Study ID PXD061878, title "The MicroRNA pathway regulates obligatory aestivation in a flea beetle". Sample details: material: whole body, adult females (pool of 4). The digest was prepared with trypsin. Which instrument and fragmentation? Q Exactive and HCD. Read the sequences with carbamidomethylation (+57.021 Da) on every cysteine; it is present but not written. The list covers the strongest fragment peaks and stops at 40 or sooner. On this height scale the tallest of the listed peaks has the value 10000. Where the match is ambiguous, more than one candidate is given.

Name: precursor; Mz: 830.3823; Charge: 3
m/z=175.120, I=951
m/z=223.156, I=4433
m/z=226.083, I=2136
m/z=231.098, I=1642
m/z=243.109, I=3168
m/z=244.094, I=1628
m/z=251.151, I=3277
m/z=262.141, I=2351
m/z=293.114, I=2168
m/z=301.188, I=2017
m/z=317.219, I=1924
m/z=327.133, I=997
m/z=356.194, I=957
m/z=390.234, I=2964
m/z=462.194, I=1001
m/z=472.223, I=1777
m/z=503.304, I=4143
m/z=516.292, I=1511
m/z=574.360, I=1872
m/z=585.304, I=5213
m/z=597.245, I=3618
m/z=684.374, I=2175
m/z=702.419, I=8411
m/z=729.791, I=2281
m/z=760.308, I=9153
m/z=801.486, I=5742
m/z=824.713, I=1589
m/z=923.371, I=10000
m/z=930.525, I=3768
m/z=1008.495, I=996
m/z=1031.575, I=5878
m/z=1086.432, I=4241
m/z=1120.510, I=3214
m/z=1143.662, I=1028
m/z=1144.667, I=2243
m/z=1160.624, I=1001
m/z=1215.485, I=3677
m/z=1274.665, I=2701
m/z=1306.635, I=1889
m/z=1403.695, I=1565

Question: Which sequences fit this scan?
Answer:
1. HIDCAYYYENETEVGAAIKDK - high

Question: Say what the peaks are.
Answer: a2 (223.156), int. EN-H2O (226.083), int. ET (231.098), int. EN (244.094), b2 (251.151), y2 (262.141), int. YE (293.114), int. YY (327.133), y3 (390.234), b7++ (462.194), y10++ (516.292), y5 (574.360), b5 (597.245), y7 (702.419), b11++ (729.791), b6 (760.308), y8 (801.486), parent-NH3+++ (824.713), b7 (923.371), y9 (930.525), y10 (1031.575), b8 (1086.432), y11 (1160.624), b9 (1215.485), y12 (1274.665), y13 (1403.695)